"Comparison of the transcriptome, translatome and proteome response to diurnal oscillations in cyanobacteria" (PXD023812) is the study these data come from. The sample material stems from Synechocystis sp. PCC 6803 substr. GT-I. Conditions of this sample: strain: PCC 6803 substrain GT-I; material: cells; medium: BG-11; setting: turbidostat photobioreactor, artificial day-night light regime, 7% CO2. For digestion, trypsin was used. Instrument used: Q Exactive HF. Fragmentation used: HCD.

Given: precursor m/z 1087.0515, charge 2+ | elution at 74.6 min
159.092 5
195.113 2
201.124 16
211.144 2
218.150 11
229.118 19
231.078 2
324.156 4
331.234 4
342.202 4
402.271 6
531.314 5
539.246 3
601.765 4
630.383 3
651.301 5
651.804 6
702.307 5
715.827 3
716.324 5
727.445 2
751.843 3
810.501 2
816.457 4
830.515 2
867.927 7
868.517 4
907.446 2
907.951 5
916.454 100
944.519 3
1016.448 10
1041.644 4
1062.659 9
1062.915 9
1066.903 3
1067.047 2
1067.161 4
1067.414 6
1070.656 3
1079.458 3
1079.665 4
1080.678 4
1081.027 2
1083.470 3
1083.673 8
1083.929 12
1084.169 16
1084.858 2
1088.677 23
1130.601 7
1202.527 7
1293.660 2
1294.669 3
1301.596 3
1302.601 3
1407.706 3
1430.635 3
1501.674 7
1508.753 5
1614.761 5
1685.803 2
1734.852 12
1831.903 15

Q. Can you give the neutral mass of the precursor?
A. With 1.00728 as the proton mass, (m/z − 1.00728) × 2 = 2172.088 Da.

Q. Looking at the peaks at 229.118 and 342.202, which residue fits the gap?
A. A difference of 113.084 is observed; it matches leucine or isoleucine (L/I), residue mass 113.084.

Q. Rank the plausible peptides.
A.
* DILPPETNYWQWVEAIAK	very high

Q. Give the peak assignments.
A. 159.092: imm. W; 195.113: PP internal; 201.124: a2; 211.144: LP internal; 218.150: y2; 229.118: b2; 324.156: PPE internal; 331.234: y3; 342.202: b3; 402.271: y4; 531.314: y5; 539.246: PPETN internal; 630.383: y6; 702.307: PPETNY internal; 816.457: y7; 867.927: y14^2; 907.446: y15-H2O^2; 907.951: y15-H2O^2 iso1; 916.454: y15^2; 944.519: y8; 1130.601: y9; 1293.660: y10; 1294.669: y10 iso1; 1407.706: y11; 1508.753: y12; 1734.852: y14; 1831.903: y15

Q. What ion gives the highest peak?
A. m/z 916.454 is y15^2: the last 15 residues (PPETNYWQWVEAIAK), charge 2+.

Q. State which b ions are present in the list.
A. b2 and b3.

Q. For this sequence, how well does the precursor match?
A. We calculate m/z 1087.0519, so the error is -0.3 ppm.